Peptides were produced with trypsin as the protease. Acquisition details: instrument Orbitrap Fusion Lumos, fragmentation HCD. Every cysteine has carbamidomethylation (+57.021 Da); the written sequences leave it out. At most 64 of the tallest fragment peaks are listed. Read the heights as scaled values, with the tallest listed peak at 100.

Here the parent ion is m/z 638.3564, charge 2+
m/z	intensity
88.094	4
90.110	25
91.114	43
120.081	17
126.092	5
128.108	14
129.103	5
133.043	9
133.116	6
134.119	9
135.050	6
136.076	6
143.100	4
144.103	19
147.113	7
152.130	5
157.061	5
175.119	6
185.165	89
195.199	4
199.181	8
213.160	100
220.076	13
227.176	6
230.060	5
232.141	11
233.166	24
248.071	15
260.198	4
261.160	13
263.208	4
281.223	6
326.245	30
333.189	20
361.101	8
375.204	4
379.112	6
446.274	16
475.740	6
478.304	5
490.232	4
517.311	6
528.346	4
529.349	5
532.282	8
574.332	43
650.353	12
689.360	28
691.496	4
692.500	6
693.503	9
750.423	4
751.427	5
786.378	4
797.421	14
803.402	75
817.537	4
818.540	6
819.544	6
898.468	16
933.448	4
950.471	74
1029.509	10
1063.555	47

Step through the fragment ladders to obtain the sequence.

The precursor's neutral mass is 1274.698 Da, given m/z 638.3564 and charge 2+.

The y series goes from the C-terminus, and its starting value is water plus a proton (19.018):
y1 175.119: +156.101 = R
y2 232.141: +57.022 = G
y3 333.189: +101.048 = T
y4 446.274: +113.085 = L/I
y5 517.311: +71.037 = A
y6 574.332: +57.021 = G
y7 689.360: +115.028 = D
y8 803.402: +114.042 = N
y9 950.471: +147.069 = F
y10 1063.555: +113.084 = L/I
Step from the final y ion to the whole peptide (MH+): 212.15 = maybe L/I + V; order not shown

The b series goes from the N-terminus, and its starting value is a proton (1.007):
b2 213.160: +212.153 = maybe L/I + V; order not shown
b3 326.245: +113.085 = L/I

From these steps alone: {212.153}LFNDGALTGR. Mass does not tell L from I, so L stands for either.

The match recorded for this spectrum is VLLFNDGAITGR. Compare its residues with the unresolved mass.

- VL: calculated 212.152, observed 212.153
Total: 1274.698 Da calculated, 1274.698 Da from the precursor.

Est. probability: 0.99
Annotated peaks:
F immonium 120.081
y1 175.119
a2 185.165
int(LL-CO) 199.181
b2 213.160
int(LL) 227.176
y2 232.141
int(LF-CO) 233.166
int(LF) 261.160
b3 326.245
y3 333.189
int(LFN) 375.204
y4 446.274
y9(2+) 475.740
int(LFND) 490.232
y5 517.311
y10(2+) 532.282
y6 574.332
y7 689.360
y8-NH3 786.378
y8 803.402
y9-NH3 933.448
y9 950.471
y10 1063.555